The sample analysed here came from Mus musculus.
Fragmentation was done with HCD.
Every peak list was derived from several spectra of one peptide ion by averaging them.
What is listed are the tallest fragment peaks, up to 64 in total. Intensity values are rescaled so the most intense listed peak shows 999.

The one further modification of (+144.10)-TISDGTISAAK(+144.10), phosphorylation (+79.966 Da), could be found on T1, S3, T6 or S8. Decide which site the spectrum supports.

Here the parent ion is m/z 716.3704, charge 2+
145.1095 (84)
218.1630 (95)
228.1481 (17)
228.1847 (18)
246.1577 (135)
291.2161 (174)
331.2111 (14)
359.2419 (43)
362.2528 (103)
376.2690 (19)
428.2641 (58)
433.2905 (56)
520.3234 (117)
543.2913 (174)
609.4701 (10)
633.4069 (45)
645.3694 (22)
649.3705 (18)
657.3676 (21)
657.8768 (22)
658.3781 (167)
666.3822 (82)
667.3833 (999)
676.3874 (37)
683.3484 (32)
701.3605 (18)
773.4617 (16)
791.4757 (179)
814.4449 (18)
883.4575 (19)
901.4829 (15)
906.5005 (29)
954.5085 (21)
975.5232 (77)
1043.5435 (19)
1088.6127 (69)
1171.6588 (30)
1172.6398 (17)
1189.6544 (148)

Localized to S3: (+144.10)-TIS(+79.97)DGTISAAK(+144.10). For b1 at 246.1577 and b2 at 359.2419, S3 gives a match and placement on T1 gives none. y7 at 791.4757 and y8 at 906.5005: consistent with S3, not with T6. y4 at 520.3234, y5 at 633.4069 and y7 at 791.4757 can be explained by S3 but not by S8.

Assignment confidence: secure
Matched peaks: 667.3833 = precursor-H3PO4(2+); 791.4757 = y7; 291.2161 = y1; 543.2913 = b4-H3PO4; 246.1577 = b1; 520.3234 = y4; 362.2528 = y2; 218.1630 = a1; 145.1095 = whole tag; 975.5232 = y9-H3PO4; 1088.6127 = y10-H3PO4; 428.2641 = b3-H3PO4; 433.2905 = y3; 633.4069 = y5; 359.2419 = b2; 906.5005 = y8; 1043.5435 = b10-H3PO4; 701.3605 = b6-H3PO4; 814.4449 = b7-H3PO4; 773.4617 = y7-H2O; 901.4829 = b8-H3PO4